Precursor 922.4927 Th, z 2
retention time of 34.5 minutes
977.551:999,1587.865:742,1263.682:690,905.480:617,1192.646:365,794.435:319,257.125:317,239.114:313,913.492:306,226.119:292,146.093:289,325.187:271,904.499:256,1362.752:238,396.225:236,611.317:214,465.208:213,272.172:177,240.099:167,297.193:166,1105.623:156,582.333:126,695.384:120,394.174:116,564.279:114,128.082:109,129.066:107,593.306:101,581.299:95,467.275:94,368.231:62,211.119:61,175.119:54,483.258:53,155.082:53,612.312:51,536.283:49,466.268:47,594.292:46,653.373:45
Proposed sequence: QQPGAVASQPVQAGGPVPR
Estimated confidence: almost certain
Calculated mass: 1842.9700 Da
Mass error: +0.4 ppm
Matched intensity: 74%
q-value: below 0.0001
Protein match: GTP-binding protein (MXAN_2694, Q1D8W2)
Taxon: Myxococcus xanthus
Observed mass: 1842.971 Da
Matched peaks:
ion	m/z
y10	977.551
y17	1587.865
y13	1263.682
y12	1192.646
y17++	794.435
b2	257.125
b2-H2O	239.114
parent-H2O++	913.492
internal QP	226.119
internal QPV	325.187
y14	1362.752
internal PVQA	396.225
b5-NH3	465.208
y2	272.172
b2-NH3	240.099
y11	1105.623
y6	582.333
b4-NH3	394.174
b6-NH3	564.279
internal GA	129.066
b6	581.299
y1	175.119
internal PGAVAS	483.258
internal PG	155.082
y7	653.373

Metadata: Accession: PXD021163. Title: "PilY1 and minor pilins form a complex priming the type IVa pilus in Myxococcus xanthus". The sample was taken from Myxococcus xanthus DK 1622. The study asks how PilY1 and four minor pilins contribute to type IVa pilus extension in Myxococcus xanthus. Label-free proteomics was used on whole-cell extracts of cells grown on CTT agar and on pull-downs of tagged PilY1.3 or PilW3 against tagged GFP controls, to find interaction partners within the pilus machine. Cells lysed in 2% SLS at 95 °C, reduced (TCEP), alkylated (iodoacetamide), acetone precipitated, trypsin digested, C18 desalted; nanoLC C18 120 min gradient on Q Exactive Plus, data-dependent MS/MS, label-free quantification (iBAQ). Sample details: strain: DK1622 derivative. enzyme=trypsin.